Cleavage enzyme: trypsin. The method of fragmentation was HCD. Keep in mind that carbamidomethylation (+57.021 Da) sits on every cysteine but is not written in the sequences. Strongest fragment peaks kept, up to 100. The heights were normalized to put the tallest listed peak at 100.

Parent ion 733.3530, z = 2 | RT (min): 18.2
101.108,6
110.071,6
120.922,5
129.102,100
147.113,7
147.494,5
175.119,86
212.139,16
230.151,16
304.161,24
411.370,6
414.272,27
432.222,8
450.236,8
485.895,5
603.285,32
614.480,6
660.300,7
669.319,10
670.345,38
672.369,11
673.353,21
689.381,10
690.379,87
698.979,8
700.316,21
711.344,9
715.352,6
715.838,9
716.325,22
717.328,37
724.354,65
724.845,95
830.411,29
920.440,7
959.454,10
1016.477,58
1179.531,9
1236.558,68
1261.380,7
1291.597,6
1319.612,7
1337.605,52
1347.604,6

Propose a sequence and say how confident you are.
1. KTGYGELNGNAGER	confident, 99%

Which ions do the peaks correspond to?
a1 = 101.11 | y1 = 175.12 | b2-H2O = 212.14 | b2 = 230.15 | y2 = 304.16 | y4 = 432.22 | b4 = 450.24 | y6 = 603.29 | y13-H2O^2 = 660.30 | y7 = 717.33 | p-H2O^2 = 724.35 | p-NH3^2 = 724.85 | y8 = 830.41 | b9 = 920.44 | y9 = 959.45 | y10 = 1016.48 | y11 = 1179.53 | y12 = 1236.56 | b13 = 1291.60 | y13-H2O = 1319.61 | y13 = 1337.61

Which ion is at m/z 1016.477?
mz=1016.477; ion=y10; description=the last 10 residues (GELNGNAGER), charge 1+

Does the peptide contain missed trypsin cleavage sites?
missed=1; after K1.